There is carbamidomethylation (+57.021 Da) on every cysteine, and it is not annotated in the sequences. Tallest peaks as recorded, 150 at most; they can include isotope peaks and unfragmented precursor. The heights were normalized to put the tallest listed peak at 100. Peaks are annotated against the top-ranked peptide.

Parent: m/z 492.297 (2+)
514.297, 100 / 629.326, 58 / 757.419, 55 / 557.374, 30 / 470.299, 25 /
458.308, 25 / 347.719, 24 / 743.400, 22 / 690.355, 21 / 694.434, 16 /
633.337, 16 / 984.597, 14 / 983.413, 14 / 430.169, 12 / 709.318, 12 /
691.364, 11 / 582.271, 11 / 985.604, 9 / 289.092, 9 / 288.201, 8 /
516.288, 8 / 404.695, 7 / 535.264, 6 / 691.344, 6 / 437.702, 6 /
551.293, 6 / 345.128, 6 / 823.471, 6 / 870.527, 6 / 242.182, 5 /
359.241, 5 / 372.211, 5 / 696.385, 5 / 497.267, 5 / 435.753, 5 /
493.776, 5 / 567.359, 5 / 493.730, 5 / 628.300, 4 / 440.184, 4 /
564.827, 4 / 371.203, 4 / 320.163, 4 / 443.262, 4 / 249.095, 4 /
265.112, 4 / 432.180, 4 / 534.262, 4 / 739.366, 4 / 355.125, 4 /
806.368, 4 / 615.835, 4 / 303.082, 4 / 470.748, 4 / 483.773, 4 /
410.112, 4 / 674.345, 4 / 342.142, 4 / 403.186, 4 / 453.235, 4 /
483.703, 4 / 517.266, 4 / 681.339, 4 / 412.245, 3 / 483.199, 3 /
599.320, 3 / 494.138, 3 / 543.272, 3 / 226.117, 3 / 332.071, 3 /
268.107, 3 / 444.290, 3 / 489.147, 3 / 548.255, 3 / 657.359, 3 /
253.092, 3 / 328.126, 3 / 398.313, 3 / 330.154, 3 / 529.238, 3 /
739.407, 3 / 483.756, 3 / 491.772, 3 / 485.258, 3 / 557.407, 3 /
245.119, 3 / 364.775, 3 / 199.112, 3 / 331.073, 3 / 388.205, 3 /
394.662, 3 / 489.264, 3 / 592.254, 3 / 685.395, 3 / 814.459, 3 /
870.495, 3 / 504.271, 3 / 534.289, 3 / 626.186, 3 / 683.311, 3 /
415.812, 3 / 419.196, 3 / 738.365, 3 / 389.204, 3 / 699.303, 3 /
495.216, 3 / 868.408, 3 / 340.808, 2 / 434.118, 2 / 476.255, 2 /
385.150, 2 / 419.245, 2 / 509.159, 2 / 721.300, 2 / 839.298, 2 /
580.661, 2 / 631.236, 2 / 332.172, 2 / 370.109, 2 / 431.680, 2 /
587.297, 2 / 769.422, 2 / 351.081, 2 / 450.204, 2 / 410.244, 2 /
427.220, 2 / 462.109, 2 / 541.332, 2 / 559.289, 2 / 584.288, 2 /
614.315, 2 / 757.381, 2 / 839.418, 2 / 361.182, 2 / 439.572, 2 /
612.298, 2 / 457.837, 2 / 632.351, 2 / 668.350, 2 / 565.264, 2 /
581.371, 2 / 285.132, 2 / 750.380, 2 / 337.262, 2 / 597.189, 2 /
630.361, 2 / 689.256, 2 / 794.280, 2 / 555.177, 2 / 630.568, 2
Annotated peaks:
| m/z | ion |
|---|---|
| 288.201 | y2 +IR |
| 514.297 | y4 +PE |
| 629.326 | y5 +D |
| 757.419 | y6 +K |
| 870.495 | y7 +L |
| 435.753 | y7²⁺ |
| 470.299 | b4 |
| 567.359 | b5 +P |
| 696.385 | b6 +E |
| 497.267 | y4-NH3 |
| 612.298 | y5-NH3 |
| 739.407 | y6-H2O |
| 337.262 | b3-H2O |
Peptide: LLKDPEIR
Confidence: almost certain
Elemental formula: C44H78N12O13 | Calculated monoisotopic mass: 982.5811 Da | Matched intensity: 30% | Backbone bonds with an ion: 6 of 7 | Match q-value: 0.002 | Protein match: Cell elongation specific D,D-transpeptidase (CCNA_01615, A0A0H3C8J0) | Specificity: one end was not made by the enzyme | Order not shown by the fragments: I7-R8

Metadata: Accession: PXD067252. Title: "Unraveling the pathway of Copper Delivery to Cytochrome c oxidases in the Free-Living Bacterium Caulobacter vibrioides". This one is from Caulobacter vibrioides NA1000. Recorded for this sample: strain: NA1000; material: whole cells. Digestion of the proteins employed trypsin. Run on timsTOF Pro.